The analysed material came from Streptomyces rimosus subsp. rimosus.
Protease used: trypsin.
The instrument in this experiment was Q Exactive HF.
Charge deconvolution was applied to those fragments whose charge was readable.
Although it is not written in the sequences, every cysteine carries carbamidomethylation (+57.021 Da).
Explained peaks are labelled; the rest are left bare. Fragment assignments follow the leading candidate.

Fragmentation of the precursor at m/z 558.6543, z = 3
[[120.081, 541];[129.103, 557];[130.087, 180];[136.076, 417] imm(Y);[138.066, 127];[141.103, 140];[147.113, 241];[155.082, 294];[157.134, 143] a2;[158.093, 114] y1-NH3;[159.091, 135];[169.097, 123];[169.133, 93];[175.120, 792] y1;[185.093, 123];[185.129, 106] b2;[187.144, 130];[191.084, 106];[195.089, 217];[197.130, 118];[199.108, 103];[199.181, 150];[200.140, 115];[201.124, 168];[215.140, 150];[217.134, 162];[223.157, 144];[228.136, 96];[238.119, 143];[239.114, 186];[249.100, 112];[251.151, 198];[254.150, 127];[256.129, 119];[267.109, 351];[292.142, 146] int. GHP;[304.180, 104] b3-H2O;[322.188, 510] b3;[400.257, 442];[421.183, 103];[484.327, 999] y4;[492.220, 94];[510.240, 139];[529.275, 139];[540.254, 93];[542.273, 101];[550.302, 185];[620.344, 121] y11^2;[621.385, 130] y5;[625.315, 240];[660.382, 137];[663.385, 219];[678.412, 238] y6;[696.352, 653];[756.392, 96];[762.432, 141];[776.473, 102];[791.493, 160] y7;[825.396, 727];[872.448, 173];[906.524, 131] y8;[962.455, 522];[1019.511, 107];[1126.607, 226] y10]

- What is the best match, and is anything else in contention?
  1. ALHLLGYDLGHPVLR - secure

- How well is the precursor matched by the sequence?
  The mass error is -0.1 ppm, as the calculated m/z is 558.6544.